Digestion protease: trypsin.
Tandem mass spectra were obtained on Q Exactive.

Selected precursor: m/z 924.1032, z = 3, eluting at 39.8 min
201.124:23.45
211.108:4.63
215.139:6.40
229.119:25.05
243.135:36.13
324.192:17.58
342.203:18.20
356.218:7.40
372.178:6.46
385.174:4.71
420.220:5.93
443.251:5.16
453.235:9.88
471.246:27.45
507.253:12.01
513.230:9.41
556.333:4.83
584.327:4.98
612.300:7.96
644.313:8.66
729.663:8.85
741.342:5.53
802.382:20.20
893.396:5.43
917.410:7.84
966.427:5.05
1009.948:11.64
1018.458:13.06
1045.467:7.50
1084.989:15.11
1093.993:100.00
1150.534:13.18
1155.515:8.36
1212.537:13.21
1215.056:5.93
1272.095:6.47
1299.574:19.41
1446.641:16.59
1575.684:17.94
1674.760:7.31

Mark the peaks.
420.22 y4+ | 507.25 y5+ +S | 644.31 y6+ +H | 802.38 y8+ +SA | 917.41 y9+ +D | 1018.46 y10+ +T | 1155.52 y11+ +H | 1212.54 y12+ +G | 1299.57 y13+ +S | 1446.64 y14+ +F | 1575.68 y15+ +E | 1674.76 y16+ +V | 966.43 y18++ +EQ | 1009.95 y19++ +S | 1045.47 y20++ +A | 1093.99 y21++ +P | 1150.53 y22++ +L | 1215.06 y23++ +E | 229.12 b2+ +EV | 342.20 b3+ +L | 471.25 b4+ +E | 584.33 b5+ +L | 893.40 y17-NH3++ | 1084.99 y21-H2O++ | 211.11 b2-H2O+ | 324.19 b3-H2O+ | 453.24 b4-H2O+ | 201.12 a2+ | 443.25 a4+ | 556.33 a5+ | 215.14 LE-CO internal | 243.14 LE internal | 356.22 LEL internal | 385.17 PASE internal | 513.23 PASEQ internal | 612.30 PASEQV internal

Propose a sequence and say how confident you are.
EVLELPASEQVEFSGHTDSAHSGSTR [99%]

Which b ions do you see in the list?
b2, b3, b4 and b5.

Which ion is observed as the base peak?
It is y21++ at m/z 1093.993: the last 21 residues (PASEQVEFSGHTDSAHSGSTR), charge 2+.